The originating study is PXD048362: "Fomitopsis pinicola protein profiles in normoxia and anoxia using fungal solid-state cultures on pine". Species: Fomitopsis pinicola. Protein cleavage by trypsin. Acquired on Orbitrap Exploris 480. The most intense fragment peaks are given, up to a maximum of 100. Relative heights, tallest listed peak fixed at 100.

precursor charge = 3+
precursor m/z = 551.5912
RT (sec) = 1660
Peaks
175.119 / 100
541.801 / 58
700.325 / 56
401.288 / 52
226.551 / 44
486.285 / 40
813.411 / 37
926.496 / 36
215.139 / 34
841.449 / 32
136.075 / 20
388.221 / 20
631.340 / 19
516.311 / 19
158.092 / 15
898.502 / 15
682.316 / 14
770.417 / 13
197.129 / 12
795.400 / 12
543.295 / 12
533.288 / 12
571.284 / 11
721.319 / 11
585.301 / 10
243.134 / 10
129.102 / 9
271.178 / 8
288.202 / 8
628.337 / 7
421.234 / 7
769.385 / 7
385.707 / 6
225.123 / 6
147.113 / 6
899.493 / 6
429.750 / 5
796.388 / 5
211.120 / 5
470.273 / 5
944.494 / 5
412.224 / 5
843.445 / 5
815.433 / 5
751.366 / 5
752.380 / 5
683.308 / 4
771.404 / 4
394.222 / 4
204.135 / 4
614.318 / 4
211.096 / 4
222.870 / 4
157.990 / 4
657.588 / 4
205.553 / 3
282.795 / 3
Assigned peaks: 129.102 (y1-H2O); 136.075 (immonium Y); 147.113 (y1); 204.135 (y2); 388.221 (y4); 571.284 (b5); 721.319 (y7); 769.385 (b7)
Candidates, best first:
1. LGRDEPTYSMDPSGK, 90%
Formula: C69H109N19O26S
Neutral mass: 1651.752 Da